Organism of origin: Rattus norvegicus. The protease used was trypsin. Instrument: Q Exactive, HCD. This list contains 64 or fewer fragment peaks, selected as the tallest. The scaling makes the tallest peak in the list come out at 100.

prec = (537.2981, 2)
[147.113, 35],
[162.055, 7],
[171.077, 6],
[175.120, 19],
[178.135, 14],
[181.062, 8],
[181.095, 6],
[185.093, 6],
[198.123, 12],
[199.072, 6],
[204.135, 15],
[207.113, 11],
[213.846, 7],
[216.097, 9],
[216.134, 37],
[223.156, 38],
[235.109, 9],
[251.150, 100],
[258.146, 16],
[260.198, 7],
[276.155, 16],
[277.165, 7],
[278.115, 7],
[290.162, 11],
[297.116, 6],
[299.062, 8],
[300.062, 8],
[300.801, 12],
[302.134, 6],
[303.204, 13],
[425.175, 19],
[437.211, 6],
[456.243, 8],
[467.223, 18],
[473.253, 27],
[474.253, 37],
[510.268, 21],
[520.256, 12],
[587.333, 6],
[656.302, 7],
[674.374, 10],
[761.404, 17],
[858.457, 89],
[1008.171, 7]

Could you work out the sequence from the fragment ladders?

With a charge of 2+, the precursor at m/z 537.2981 amounts to 1072.582 Da as a neutral molecule.

The y series goes from the C-terminus, and its starting value is water plus a proton (19.018):
y1 147.113: +128.095 = K
y2 276.155: +129.042 = E
y4 474.253: +198.098 = possibly P + T (order not shown)
y5 587.333: +113.080 = L/I
y6 674.374: +87.041 = S
y7 761.404: +87.030 = S
y8 858.457: +97.053 = P
Final y -> MH+: 215.13 = possibly K + S (order not shown)

Sequence with mass gaps: (215.13 Da)PSSL(198.098 Da)EK. L = Leu or Ile.

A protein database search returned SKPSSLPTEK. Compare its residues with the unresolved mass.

SK accounts for the 215.13 gap (calc. 215.127).
PT accounts for the 198.098 gap (calc. 198.100).
Whole peptide: calculated 1072.576 Da, measured 1072.582.

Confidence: 0.99
Fragment matches: 147.11 [y(1) +K] | 276.16 [y(2) +E] | 474.25 [y(4) +PT] | 587.33 [y(5) +L] | 674.37 [y(6) +S] | 761.40 [y(7) +S] | 858.46 [y(8) +P] | 216.13 [b(2) +SK] | 258.15 [y(2)-H2O] | 456.24 [y(4)-H2O] | 198.12 [b(2)-H2O]